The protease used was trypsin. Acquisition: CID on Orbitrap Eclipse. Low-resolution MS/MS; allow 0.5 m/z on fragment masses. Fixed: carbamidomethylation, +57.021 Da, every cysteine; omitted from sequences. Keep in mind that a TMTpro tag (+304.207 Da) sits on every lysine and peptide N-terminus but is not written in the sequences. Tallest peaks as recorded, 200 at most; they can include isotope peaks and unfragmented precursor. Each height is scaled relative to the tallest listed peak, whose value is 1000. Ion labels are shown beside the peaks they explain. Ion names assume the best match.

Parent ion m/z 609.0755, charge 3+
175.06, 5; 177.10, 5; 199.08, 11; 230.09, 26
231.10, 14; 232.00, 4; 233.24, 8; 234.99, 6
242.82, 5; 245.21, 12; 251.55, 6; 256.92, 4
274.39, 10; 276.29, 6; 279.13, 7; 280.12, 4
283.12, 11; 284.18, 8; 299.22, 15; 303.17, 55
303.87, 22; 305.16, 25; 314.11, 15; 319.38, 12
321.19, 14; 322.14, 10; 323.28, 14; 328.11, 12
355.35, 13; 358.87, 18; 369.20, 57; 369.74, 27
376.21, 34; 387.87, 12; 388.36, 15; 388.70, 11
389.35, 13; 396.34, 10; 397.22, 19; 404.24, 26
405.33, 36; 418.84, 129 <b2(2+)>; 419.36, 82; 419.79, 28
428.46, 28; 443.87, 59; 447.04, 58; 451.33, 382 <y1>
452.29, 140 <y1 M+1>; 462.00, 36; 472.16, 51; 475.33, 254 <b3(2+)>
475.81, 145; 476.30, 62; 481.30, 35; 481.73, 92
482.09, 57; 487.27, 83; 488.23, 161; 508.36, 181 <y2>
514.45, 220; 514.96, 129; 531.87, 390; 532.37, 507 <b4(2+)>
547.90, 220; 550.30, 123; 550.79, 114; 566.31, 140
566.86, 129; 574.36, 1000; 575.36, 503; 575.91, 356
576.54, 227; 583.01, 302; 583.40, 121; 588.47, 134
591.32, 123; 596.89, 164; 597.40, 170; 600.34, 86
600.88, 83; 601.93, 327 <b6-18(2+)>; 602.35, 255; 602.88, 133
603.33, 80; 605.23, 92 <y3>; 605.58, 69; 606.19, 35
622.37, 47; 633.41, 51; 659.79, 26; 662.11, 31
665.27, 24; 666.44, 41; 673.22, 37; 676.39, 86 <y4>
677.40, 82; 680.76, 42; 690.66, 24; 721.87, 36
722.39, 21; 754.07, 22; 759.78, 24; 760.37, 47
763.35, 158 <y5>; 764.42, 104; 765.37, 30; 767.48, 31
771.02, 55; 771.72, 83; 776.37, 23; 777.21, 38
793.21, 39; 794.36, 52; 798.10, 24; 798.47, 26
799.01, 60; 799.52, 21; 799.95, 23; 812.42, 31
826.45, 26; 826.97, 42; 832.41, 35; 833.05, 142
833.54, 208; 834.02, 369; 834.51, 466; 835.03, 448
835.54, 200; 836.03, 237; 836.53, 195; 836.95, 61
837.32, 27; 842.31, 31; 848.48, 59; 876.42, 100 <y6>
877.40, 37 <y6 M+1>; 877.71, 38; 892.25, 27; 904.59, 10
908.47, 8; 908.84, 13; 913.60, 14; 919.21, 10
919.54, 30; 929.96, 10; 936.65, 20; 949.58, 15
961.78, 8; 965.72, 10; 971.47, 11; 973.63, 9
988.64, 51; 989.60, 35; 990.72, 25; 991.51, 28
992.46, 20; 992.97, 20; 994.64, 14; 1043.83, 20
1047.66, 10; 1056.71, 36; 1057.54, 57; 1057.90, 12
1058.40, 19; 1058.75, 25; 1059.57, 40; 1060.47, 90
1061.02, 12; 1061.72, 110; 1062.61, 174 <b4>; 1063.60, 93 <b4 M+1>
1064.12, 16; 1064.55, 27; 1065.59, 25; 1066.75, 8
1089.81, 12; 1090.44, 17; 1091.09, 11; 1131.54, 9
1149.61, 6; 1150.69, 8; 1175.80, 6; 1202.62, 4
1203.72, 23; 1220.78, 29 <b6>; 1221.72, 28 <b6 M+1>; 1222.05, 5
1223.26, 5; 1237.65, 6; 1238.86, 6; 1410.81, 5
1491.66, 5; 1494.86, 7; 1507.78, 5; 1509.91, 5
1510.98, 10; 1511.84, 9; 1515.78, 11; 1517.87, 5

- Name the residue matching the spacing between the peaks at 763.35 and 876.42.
  The difference is 113.07, which corresponds to leucine or isoleucine (L/I), residue mass 113.08.

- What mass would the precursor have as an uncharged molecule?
  1824.205 Da, found by subtracting 1.00728 from the m/z and multiplying the difference by 3.

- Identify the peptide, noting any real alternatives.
  KVLLSAPGK (confidence 0.99)

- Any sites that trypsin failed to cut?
  After K1; 1 in total.